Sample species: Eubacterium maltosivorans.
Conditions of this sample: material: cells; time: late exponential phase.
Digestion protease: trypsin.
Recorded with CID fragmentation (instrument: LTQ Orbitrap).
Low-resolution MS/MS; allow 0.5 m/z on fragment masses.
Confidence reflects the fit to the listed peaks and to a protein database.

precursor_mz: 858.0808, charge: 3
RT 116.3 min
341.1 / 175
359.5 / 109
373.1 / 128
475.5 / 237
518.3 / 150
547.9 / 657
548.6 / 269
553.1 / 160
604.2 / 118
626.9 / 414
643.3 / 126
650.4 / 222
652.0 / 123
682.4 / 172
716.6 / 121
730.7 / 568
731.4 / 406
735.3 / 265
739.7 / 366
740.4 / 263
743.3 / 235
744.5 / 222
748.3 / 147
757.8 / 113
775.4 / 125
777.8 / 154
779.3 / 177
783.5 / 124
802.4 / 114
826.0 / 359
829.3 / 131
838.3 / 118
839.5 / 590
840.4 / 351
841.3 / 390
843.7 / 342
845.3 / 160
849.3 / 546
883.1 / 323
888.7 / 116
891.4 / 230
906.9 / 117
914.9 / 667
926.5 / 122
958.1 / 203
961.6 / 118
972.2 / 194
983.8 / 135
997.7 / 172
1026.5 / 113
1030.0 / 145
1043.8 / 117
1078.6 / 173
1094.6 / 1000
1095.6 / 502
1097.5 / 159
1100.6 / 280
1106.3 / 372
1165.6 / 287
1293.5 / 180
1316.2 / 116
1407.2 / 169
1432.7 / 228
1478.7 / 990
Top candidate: TFLPDGLIGYNESAPAFEYNPEK
Certainty: 0.99
Elemental formula: C119H170N26O38 | Theoretical neutral mass: 2571.2169 Da | Precursor error: +1.4 ppm | Matched intensity: 47% | Cleavages seen: 12 of 22 | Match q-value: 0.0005 | Organism: Eubacterium maltosivorans | Neutral mass: 2571.221 Da | Order not shown by the fragments: T1-L3, P4-L7, I8-Y10, N11-E12, P21-K23
Annotation: 1094.6 y9, 1478.7 b14, 914.9 y16++, 547.9 y9++, 839.5 b8-H2O, 1095.6 y9 isotope, 626.9 y11++, 1106.3 y20++, 739.7 b14++, 840.4 b8-H2O isotope, 1165.6 y10, 1100.6 b20++, 650.4 y5, 779.3 y6, 997.7 y8, 748.3 y13++, 373.1 y3, 652.0 b12-H2O++, 926.5 y7, 1043.8 b19++, 888.7 b17-H2O++